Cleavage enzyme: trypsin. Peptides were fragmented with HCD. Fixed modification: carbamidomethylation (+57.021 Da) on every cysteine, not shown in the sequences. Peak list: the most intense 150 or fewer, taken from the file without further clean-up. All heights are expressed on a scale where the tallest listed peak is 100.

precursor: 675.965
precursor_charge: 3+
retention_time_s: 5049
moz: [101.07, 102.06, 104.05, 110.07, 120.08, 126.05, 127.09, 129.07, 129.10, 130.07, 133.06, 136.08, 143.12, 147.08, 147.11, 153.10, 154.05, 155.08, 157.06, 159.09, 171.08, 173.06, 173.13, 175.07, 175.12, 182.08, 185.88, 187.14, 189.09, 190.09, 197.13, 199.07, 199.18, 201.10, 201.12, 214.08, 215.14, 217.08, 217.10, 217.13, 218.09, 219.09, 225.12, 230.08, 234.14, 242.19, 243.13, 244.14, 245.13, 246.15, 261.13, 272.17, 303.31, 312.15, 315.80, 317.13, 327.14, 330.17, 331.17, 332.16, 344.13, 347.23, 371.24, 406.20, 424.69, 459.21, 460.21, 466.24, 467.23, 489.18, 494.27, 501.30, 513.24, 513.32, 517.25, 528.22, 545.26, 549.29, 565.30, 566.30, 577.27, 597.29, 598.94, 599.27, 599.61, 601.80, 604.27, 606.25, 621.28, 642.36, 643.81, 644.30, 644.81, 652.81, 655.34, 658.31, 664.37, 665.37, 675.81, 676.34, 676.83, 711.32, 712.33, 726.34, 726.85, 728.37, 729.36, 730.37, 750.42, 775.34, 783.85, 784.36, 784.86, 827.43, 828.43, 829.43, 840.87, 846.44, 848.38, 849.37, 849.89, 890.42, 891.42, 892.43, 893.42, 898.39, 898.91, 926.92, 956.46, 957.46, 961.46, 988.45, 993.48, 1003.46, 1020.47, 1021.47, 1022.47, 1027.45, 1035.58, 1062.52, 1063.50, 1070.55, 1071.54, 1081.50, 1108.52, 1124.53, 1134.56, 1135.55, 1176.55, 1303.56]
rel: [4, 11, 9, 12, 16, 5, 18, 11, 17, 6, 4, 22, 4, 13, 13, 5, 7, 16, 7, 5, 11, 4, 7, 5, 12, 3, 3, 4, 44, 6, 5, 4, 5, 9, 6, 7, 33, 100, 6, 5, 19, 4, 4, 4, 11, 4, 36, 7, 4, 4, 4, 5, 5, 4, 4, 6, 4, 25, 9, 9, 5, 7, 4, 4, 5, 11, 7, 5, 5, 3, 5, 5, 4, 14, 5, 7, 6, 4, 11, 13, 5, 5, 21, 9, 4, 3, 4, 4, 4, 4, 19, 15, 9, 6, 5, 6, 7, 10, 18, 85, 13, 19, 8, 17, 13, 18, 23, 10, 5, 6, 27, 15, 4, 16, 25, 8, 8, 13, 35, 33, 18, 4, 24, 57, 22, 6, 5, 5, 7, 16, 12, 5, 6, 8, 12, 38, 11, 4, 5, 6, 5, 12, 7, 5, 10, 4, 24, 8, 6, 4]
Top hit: SSGPMDFQNTIHNMQYR
How sure: secure, 99%
Other possibilities: n/a
PTMs: none
Chemical formula: C85H128N26O28S2
Calculated monoisotopic mass: 2024.8833 Da
Share of listed intensity explained: 22%
Bonds covered: 13 of 16
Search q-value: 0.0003
Residues whose order the peaks leave open: P4-M5, Q15-Y16
Peak labels: 101.07 (immonium Q); 104.05 (immonium M); 110.07 (immonium H); 120.08 (immonium F); 136.08 (immonium Y); 147.08 (a2); 157.06 (b2-H2O); 175.07 (b2); 175.12 (y1); 214.08 (b3-H2O); 344.13 (PMD internal); 424.69 (y6++); 466.24 (y3); 597.29 (y4); 598.94 (y14+++); 643.81 (y10-H2O++); 644.30 (y10-NH3++); 644.81 (y10-NH3++ M+1); 652.81 (y10++); 711.32 (y5); 712.33 (y5 M+1); 726.34 (y11++); 726.85 (y11++ M+1); 775.34 (y12-NH3++); 783.85 (y12++); 784.36 (y12++ M+1); 784.86 (y12++ M+2); 840.87 (y13-NH3++); 848.38 (y6); 961.46 (y7); 1062.52 (y8); 1176.55 (y9)